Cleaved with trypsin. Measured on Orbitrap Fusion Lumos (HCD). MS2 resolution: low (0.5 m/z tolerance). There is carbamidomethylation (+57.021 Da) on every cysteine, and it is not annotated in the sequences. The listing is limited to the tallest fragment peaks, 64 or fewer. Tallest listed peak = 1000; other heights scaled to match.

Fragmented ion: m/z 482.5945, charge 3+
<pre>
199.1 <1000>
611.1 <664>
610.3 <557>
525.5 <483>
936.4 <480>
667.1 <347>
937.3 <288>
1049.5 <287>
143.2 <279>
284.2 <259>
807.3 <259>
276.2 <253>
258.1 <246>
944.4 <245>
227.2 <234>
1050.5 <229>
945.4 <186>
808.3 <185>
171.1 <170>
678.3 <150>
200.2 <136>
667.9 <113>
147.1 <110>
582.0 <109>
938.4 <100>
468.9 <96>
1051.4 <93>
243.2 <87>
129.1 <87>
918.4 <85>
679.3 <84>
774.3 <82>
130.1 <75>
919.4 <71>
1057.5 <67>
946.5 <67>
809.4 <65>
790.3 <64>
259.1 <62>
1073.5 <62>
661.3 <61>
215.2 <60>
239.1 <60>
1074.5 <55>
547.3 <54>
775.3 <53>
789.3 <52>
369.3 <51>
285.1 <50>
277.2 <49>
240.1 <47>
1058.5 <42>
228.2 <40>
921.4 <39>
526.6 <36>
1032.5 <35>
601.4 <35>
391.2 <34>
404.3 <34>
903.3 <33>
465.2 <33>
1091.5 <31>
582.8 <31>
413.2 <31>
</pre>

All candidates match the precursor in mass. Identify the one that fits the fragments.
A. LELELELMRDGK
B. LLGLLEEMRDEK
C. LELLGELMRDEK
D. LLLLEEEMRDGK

B (LLGLLEEMRDEK).

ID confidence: near certain, 99%
Identified fragments:
- y1-H2O+, 129.1
- y1+, 147.1
- a2+, 199.1
- b2+, 227.2
- y2-H2O+, 258.1
- y2+, 276.2
- b3+, 284.2
- a4+, 369.3
- y3+, 391.2
- y6++, 404.3
- y7++, 468.9
- y8++, 525.5
- y4+, 547.3
- y9++, 582.0
- y10-H2O++, 601.4
- y10++, 610.3
- y5-NH3+, 661.3
- y11++, 667.1
- y5+, 678.3
- y5+ 13C, 679.3
- y6-H2O+, 789.3
- y6+, 807.3
- y7-H2O+, 918.4
- y7+, 936.4
- y7+ 13C, 937.3
- y8-NH3+, 1032.5
- y8+, 1049.5
- y8+ 13C, 1050.5